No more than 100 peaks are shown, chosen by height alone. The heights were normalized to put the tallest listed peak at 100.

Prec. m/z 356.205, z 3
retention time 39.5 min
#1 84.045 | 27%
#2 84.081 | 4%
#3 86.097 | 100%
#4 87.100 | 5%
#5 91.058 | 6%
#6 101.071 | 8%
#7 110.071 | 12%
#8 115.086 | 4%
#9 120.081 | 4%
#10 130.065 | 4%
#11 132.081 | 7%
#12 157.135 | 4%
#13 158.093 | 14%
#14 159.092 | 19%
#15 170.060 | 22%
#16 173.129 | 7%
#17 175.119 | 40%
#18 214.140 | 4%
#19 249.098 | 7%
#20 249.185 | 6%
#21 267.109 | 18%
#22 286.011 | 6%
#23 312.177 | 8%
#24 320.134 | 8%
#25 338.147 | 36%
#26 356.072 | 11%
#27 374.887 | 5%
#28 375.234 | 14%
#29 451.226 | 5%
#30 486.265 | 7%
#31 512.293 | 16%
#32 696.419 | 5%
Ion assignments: 84.045 -> immonium E-H2O, 86.097 -> immonium L/I, 87.100 -> immonium L/I iso1, 101.071 -> immonium Q, 110.071 -> immonium H, 158.093 -> y1-NH3, 175.119 -> y1, 249.098 -> b2-H2O, 267.109 -> b2, 320.134 -> b3-H2O, 338.147 -> b3, 375.234 -> y3, 451.226 -> b4, 486.265 -> y4-NH3
Potential peptides:
  EHAILQSLR, 0.99
Elemental formula: C46H79N15O14
Share of listed intensity explained: 68%
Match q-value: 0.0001
Neutral mass: 1065.593 Da
Residues the ladder does not order: E1-H2, L5-Q6, S7-L8

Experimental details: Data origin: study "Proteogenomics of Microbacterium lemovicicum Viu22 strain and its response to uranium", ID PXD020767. Sample: Microbacterium sp. LEw-1055. Proteins separated by SDS-PAGE, bands sliced and digested with trypsin; peptides analysed by nanoLC-MS/MS on a Q Exactive HF with a 180-min gradient. The protease used was trypsin. Instrument used: Q Exactive HF.